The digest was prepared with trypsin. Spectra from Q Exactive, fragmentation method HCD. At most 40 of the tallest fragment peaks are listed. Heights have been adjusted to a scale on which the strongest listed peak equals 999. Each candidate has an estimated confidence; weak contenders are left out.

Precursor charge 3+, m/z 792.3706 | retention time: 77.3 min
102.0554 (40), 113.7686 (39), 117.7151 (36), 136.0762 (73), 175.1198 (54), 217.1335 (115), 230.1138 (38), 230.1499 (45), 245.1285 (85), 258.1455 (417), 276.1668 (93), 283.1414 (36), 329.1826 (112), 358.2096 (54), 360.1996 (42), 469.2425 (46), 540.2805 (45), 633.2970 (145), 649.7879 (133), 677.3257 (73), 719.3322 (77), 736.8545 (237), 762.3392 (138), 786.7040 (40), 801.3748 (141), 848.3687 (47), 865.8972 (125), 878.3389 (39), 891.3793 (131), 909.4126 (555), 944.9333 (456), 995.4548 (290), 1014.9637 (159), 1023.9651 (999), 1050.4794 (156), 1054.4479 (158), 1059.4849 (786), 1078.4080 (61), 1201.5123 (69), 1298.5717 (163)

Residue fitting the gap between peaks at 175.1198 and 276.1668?
Measured gap 101.0470 versus residue mass 101.0477: a match to threonine (T).

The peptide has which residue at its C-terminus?
R, that is, arginine.

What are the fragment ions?
| m/z | ion |
|---|---|
| 175.1198 | y1 |
| 276.1668 | y2 |
| 719.3322 | y7 |
| 848.3687 | y8 |
| 736.8545 | y13(2+) |
| 801.3748 | y14(2+) |
| 865.8972 | y15(2+) |
| 909.4126 | y16(2+) |
| 944.9333 | y17(2+) |
| 995.4548 | y18(2+) |
| 1023.9651 | y19(2+) |
| 1059.4849 | y20(2+) |
| 258.1455 | b3 |
| 329.1826 | b4 |
| 1050.4794 | b21(2+) |
| 1014.9637 | y19-H2O(2+) |
| 469.2425 | b6-H2O |
| 540.2805 | b7-H2O |
| 230.1499 | a3 |
| 230.1138 | internal AGT |
| 102.0554 | immonium E |

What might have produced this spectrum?
- SGIAGTASEEPERIEEGGAEETR: near certain, 99%

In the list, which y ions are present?
y1, y2, y7, y8, y13, y14, y15, y16, y17, y18, y19 and y20.

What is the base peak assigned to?
For m/z 1023.9651, the assignment is y19(2+): the last 19 residues (GTASEEPERIEEGGAEETR), charge 2+.

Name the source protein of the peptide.
SWI/SNF related BAF chromatin remodeling complex subunit C2 (SMARCC2, A0A8V1A2V3, Gallus gallus), residues 770 to 792.